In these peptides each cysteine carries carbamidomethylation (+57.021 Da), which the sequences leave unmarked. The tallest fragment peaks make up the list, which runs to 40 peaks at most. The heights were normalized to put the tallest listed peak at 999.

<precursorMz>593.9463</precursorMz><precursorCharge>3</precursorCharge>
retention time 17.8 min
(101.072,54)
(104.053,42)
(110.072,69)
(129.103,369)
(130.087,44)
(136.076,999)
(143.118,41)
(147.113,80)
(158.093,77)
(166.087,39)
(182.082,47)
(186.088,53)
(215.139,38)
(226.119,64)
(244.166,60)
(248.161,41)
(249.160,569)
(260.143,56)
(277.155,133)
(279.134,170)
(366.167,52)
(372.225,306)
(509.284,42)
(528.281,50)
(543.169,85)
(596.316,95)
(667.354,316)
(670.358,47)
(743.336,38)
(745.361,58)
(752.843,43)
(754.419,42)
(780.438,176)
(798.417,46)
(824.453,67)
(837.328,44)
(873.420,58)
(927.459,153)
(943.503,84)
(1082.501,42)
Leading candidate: YLEDSNDYIASHPQK
Estimated confidence: very strong, 99%
Theoretical neutral mass: 1778.8111 Da
Backbone bonds with an ion: 8 of 14
Neutral mass: 1778.817 Da
Assignments:
136.076,immonium Y
249.160,a2
129.103,y1-H2O
667.354,y6
372.225,y3
780.438,y7
277.155,b2
596.316,y5
943.503,y8
147.113,y1
110.072,immonium H
226.119,PQ internal
101.072,immonium Q
130.087,y1-NH3
837.328,b7
509.284,y4
743.336,y13-H2O++

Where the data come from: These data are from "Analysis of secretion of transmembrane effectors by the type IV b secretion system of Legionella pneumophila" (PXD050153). The sample material stems from Legionella pneumophila. Digestion: trypsin. How were the spectra acquired? On Q Exactive, using HCD.